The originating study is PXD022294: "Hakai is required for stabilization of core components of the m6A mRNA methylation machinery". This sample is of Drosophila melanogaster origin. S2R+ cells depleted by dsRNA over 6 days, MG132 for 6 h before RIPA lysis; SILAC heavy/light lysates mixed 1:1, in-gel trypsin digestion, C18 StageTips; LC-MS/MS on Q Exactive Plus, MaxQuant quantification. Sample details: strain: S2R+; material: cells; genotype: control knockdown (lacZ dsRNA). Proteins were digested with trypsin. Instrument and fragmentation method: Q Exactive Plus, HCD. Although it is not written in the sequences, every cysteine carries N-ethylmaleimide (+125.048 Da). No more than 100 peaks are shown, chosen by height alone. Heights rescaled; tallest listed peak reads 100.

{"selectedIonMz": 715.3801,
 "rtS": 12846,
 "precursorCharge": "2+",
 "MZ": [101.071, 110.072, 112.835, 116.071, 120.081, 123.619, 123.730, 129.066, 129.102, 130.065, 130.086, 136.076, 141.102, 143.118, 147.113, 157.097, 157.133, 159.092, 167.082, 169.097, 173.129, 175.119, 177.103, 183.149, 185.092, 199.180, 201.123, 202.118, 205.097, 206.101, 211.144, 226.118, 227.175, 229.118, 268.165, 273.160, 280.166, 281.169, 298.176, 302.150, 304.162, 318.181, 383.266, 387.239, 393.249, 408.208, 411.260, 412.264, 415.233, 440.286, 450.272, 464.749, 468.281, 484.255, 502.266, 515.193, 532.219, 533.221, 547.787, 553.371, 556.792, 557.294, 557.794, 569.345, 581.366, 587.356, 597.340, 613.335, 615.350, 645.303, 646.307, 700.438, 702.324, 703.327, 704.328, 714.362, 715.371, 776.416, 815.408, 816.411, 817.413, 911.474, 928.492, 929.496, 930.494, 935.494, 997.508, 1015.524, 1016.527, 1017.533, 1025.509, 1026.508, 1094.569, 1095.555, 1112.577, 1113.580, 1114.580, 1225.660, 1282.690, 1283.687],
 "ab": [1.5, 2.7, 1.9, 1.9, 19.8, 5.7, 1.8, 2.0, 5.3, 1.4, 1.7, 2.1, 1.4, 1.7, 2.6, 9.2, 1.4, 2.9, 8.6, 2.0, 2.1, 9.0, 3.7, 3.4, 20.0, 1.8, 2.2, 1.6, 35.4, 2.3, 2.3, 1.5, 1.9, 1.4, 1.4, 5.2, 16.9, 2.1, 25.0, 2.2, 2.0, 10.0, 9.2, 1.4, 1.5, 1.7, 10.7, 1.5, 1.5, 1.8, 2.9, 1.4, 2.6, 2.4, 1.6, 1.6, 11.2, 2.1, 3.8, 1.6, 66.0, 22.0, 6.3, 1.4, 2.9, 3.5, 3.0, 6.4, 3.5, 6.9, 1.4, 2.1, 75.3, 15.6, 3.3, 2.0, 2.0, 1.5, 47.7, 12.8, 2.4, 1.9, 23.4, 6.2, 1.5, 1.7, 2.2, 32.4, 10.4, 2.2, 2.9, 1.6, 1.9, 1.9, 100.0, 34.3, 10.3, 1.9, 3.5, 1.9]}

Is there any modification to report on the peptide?
No reportable modification.

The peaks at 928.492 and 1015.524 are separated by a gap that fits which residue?
Taking the difference yields 87.032, in agreement with serine (S), residue mass 87.032.

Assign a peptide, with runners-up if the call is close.
FGLPSLLGICER
Estimated probability: 0.99

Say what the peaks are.
120.081 is imm. F, 157.097 is int(PS-CO), 167.082 is int(PS-H2O), 173.129 is int(SL-CO), 175.119 is y1, 177.103 is a2, 183.149 is int(LP-CO), 185.092 is int(PS), 199.180 is int(LL-CO), 201.123 is int(SL), 205.097 is b2, 206.101 is b2 13C, 211.144 is int(LP), 227.175 is int(LL), 268.165 is int(GLP), 280.166 is int(LPS-H2O), 281.169 is int(LPS-H2O) 13C, 298.176 is int(LPS), 304.162 is y2, 318.181 is b3, 387.239 is a4, 408.208 is y6^2, 411.260 is int(LPSL), 412.264 is int(LPSL) 13C, 415.233 is b4, 464.749 is y7^2, 468.281 is int(PSLLG), 484.255 is b5-H2O, 502.266 is b5, 515.193 is y3-NH3, 532.219 is y3, 533.221 is y3 13C, 547.787 is y9-H2O^2, 556.792 is y9^2, 557.294 is y9^2 13C, 557.794 is y9^2 13C2, 581.366 is int(PSLLGI), 587.356 is a6, 597.340 is b6-H2O, 613.335 is y10^2, 615.350 is b6, 645.303 is y4, 646.307 is y4 13C, 702.324 is y5, 703.327 is y5 13C, 704.328 is y5 13C2, 815.408 is y6, 816.411 is y6 13C, 817.413 is y6 13C2, 911.474 is y7-NH3, 928.492 is y7, 929.496 is y7 13C, 930.494 is y7 13C2, 997.508 is y8-H2O, 1015.524 is y8, 1016.527 is y8 13C, 1017.533 is y8 13C2, 1094.569 is y9-H2O, 1095.555 is y9-NH3, 1112.577 is y9, 1113.580 is y9 13C, 1114.580 is y9 13C2, 1225.660 is y10, 1282.690 is y11, 1283.687 is y11 13C

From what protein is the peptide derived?
Uncharacterized protein, isoform C (BEST:GM10035, Q7PLP5), residues 150 to 161; the same sequence is also encoded elsewhere (other genes: 2).

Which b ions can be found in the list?
b2, b3, b4, b5 and b6.